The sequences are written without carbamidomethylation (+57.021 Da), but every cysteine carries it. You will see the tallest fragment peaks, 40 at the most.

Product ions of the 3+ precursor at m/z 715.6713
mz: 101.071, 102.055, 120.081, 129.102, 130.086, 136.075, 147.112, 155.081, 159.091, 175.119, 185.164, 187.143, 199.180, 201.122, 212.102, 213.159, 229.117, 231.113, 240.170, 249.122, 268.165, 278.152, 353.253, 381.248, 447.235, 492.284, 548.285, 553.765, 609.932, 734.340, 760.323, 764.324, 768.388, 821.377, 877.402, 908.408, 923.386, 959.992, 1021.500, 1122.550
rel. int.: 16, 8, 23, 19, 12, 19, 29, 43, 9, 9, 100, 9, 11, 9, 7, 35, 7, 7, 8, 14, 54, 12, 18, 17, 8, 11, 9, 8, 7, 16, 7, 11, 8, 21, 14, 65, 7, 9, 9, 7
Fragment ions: 147.112: y1; 447.235: y4; 548.285: y5; 734.340: y7; 821.377: y8; 908.408: y9; 1021.500: y10; 1122.550: y11; 129.102: y1-H2O; 130.086: y1-NH3; 764.324: b6-H2O; 877.402: b7-H2O; 553.765: b9-H2O^2; 102.055: a1; 249.122: a2; 101.071: immonium Q; 120.081: immonium F; 159.091: immonium W
Candidate: EFDDKFIQTISSGETGGWK (confidence 0.90)
Theoretical neutral mass: 2144.0062 Da; Precursor mass error: -6.6 ppm; Matched intensity: 42%; Cleavages seen: 8 of 18; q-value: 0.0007; From protein: dynamin GTPase (AXG93_1838s1110, A0A176WGT2); Location: 346-364; Residues the ladder does not order: E1-Q8, G13-E14, G16-W18

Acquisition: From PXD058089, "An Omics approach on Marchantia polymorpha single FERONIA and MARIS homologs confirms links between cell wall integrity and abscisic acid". Species: Marchantia polymorpha. Conditions of this sample: run type: fraction series; material: thallus with rhizoids; pooled conditions: Tak-1, Tak-2, Mpfer-1, Mpmri-1; extract: strong cation exchange fractionation; fraction: SCX fraction 7. Enzymatic digestion was performed using trypsin. Which instrument and fragmentation? Q Exactive Plus and HCD.